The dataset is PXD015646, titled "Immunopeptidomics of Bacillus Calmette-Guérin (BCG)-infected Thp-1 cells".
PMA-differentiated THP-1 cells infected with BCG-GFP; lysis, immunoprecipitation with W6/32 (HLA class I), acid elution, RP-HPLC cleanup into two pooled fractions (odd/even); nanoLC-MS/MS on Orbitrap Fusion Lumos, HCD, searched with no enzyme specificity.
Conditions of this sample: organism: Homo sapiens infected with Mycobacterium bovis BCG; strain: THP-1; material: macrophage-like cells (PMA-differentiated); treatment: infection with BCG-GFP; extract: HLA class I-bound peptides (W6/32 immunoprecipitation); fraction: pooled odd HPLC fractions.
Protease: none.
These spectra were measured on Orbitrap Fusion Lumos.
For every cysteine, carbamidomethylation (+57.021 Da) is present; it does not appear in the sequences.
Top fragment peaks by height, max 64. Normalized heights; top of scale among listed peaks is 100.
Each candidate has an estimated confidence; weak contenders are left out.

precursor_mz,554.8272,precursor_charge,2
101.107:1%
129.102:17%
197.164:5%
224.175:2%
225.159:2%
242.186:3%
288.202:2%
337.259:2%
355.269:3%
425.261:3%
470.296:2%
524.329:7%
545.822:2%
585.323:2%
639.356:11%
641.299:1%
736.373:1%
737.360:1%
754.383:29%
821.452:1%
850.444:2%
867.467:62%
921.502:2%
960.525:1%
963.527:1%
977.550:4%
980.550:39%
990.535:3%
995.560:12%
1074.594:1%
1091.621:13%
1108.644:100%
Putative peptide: KLIDDVHRL
P(correct): 0.99
Other candidates: none
Modified residues: none
Mass error: -0.2 ppm
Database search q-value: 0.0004
Observed mass: 1107.640 Da
Order taken from the database: none
Annotation:
ion	m/z
a1	101.107
b2-H2O	224.175
b2-NH3	225.159
b2	242.186
y2	288.202
b3-H2O	337.259
b3	355.269
y3	425.261
b4	470.296
y4	524.329
precursor-H2O++	545.822
b5	585.323
y5	639.356
y6-H2O	736.373
y6-NH3	737.360
y6	754.383
b7	821.452
y7-NH3	850.444
y7	867.467
b8-NH3	960.525
y8-NH3	963.527
b8	977.550
y8	980.550
precursor	1108.644